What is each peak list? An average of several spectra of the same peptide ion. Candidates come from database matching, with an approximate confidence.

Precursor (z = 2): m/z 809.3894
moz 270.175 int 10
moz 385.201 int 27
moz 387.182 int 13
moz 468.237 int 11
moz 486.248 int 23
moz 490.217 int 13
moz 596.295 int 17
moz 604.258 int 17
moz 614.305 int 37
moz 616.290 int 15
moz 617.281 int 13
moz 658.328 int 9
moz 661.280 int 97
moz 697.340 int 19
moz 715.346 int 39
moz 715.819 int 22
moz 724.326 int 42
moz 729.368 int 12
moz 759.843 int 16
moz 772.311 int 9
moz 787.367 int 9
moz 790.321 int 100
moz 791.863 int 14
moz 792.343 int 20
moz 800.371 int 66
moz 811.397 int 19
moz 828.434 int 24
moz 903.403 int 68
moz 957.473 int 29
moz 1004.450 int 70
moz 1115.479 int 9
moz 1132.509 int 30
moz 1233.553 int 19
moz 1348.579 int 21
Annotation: 490.22 -> y5+, 604.26 -> y6+ +N, 661.28 -> y7+ +G, 790.32 -> y8+ +E, 903.40 -> y9+ +L, 1004.45 -> y10+ +T, 1132.51 -> y11+ +Q, 1233.55 -> y12+ +T, 617.28 -> y12++, 1348.58 -> y13+ +D, 724.33 -> y14++ +V, 759.84 -> y15++ +A, 270.18 -> b3+ +VAV, 385.20 -> b4+ +D, 486.25 -> b5+ +T, 614.31 -> b6+ +Q, 715.35 -> b7+ +T, 828.43 -> b8+ +L, 957.47 -> b9+ +E, 772.31 -> y8-H2O+, 1115.48 -> y11-NH3+, 715.82 -> y14-NH3++, 468.24 -> b5-H2O+, 596.30 -> b6-H2O+, 697.34 -> b7-H2O+, 800.37 -> prec-H2O++, 387.18 -> AVDT internal
Peptide matches:
1. VAVDTQTLEGNNDGGK	0.99
Formula: C65H108N20O28; Calculated mass: 1616.7642 Da; Matched intensity: 90%; Bonds covered: 11 of 15

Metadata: Material from Zea mays was analysed. These are CID spectra.